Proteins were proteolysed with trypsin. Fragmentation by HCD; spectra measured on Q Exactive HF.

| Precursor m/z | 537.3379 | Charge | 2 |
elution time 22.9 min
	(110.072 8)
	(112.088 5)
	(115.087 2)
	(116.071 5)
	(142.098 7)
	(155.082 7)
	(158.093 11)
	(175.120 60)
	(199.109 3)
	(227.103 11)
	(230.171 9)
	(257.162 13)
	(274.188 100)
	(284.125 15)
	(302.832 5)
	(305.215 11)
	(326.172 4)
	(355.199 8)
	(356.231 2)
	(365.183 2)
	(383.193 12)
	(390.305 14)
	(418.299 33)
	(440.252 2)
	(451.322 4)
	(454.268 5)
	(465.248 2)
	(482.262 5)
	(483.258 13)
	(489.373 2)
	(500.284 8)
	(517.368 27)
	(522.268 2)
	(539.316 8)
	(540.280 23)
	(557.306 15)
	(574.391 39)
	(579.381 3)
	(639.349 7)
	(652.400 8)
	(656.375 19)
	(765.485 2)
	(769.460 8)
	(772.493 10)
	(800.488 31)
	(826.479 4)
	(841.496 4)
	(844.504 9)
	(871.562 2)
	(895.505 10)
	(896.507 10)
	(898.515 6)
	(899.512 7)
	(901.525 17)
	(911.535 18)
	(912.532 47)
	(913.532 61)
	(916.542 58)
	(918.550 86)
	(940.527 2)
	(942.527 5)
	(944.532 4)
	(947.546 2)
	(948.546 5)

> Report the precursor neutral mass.
Subtract 1.00728 from the m/z and multiply the result by 2: 1072.661 Da.

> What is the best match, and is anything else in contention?
[TMTpro]-LVGPEVR - 98%

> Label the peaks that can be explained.
imm. R-NH3 112.088, GP internal 155.082, y1-NH3+ 158.093, y1+ 175.120, PE-CO internal 199.109, PE internal 227.103, y2-NH3+ 257.162, y2+ 274.188, GPE internal 284.125, intact tag 305.215, PEV internal 326.172, VGPE internal 383.193, a1+ 390.305, b1+ 418.299, y4-NH3+ 483.258, a2+ 489.373, y4+ 500.284, b2+ 517.368, y5-NH3+ 540.280, y5+ 557.306, b3+ 574.391, y6-NH3+ 639.349, y6+ 656.375, a5+ 772.493, b5+ 800.488